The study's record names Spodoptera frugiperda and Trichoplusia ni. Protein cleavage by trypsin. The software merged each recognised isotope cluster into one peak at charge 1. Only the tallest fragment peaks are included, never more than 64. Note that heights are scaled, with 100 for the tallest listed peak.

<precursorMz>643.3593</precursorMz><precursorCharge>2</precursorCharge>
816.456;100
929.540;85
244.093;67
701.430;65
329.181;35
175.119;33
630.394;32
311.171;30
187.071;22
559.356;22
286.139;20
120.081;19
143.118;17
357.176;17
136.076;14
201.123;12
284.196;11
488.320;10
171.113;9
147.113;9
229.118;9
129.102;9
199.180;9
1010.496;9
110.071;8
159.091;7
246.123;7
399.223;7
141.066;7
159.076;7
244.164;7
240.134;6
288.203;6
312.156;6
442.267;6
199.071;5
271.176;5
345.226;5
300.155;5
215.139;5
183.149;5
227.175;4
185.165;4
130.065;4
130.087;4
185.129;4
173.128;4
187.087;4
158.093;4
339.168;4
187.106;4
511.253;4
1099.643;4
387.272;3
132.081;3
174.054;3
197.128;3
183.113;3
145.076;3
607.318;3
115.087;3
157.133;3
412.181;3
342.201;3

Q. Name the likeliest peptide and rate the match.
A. ADGLLDAAATVLR
Match confidence: 0.99
Also possible: -

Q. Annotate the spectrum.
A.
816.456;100 y8
929.540;85 y9
244.093;67 b3
701.430;65 y7
329.181;35 a4
175.119;33 y1
630.394;32 y6
311.171;30 ?
187.071;22 b2
559.356;22 y5
286.139;20 int DGL
120.081;19 ?
143.118;17 int GL-28
357.176;17 b4
136.076;14 ?
201.123;12 int TV
284.196;11 int GLL
488.320;10 y4
171.113;9 int GL
147.113;9 ?
229.118;9 int LD
129.102;9 ?
199.180;9 int LL-28
1010.496;9 ?
110.071;8 ?
159.091;7 ?
246.123;7 ?
399.223;7 int DGLL
141.066;7 ?
159.076;7 a2
244.164;7 ?
240.134;6 ?
288.203;6 y2
312.156;6 ?
442.267;6 ?
199.071;5 ?
271.176;5 y2-17
345.226;5 ?
300.155;5 int LDA
215.139;5 ?
183.149;5 ?
227.175;4 int LL
185.165;4 ?
130.065;4 ?
130.087;4 ?
185.129;4 ?
173.128;4 int TV-28
187.087;4 ?
158.093;4 y1-17
339.168;4 b4-18
187.106;4 ?
511.253;4 ?
1099.643;4 y11
387.272;3 y3
132.081;3 ?
174.054;3 ?
197.128;3 ?
183.113;3 int TV-18
145.076;3 ?
607.318;3 ?
115.087;3 ?
157.133;3 ?
412.181;3 ?
342.201;3 int LLD

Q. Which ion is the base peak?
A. Ion: y8. m/z: 816.456. Corresponds to the last 8 residues (DAAATVLR), charge 1+.